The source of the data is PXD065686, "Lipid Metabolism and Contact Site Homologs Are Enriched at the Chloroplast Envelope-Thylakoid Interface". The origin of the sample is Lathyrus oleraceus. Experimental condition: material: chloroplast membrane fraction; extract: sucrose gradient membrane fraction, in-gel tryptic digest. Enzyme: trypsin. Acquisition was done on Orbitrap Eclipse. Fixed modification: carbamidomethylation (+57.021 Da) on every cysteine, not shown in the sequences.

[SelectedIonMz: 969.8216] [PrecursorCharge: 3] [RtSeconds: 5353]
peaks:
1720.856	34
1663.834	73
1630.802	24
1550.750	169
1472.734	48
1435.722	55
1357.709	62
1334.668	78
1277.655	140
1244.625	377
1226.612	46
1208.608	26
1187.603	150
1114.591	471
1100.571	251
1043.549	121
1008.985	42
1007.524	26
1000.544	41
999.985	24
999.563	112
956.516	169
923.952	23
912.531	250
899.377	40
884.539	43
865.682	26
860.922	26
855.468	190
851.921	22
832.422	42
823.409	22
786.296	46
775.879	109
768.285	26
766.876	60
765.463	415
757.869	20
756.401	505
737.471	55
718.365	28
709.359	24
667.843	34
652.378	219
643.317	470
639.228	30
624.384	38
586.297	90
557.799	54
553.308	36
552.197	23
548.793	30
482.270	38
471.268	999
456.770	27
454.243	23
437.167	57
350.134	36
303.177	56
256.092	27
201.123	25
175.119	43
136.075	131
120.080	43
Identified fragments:
175.119 y1 +R
303.177 y3 +GA
471.268 y5 +PA
586.297 y6 +D
643.317 y7 +G
756.401 y8 +L
855.468 y9 +V
956.516 y10 +T
1043.549 y11 +S
1100.571 y12 +G
1187.603 y13 +S
1244.625 y14 +G
1357.709 y15 +L
1472.734 y16 +D
1630.802 y18 +GT
482.270 b4
553.308 b5 +A
652.378 b6 +V
765.463 b7 +I
912.531 b8 +F
456.770 b8(2+)
999.563 b9 +S
1114.591 b10 +D
557.799 b10(2+)
1277.655 b11 +Y
1334.668 b12 +G
667.843 b12(2+)
1435.722 b13 +T
718.365 b13(2+)
1550.750 b14 +D
775.879 b14(2+)
1663.834 b15 +L
832.422 b15(2+)
1720.856 b16 +G
454.243 y5-17
1226.612 y14-18
548.793 b10-18(2+)
709.359 b13-18(2+)
766.876 b14-18(2+)
823.409 b15-18(2+)
851.921 b16-18(2+)
923.952 b18-18(2+)
624.384 a6
737.471 a7
884.539 a8
201.123 int(TV)
350.134 int(FSD)
437.167 int(DYGT)
120.080 Imm-F
136.075 Imm-Y
Possible peptides:
- RPVEAVIFSDYGTDLGSGSTVLGDPAGAR 99%
Mods: none
Molecular formula: C126H199N35O44
Calculated monoisotopic mass: 2906.4410 Da
Mass error: +0.7 ppm
Backbone bonds with an ion: 23 of 28
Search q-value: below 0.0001
Protein match: Outer envelope protein 80 (KIW84_057916, A0A9D4X4X6)
Neutral mass: 2906.443 Da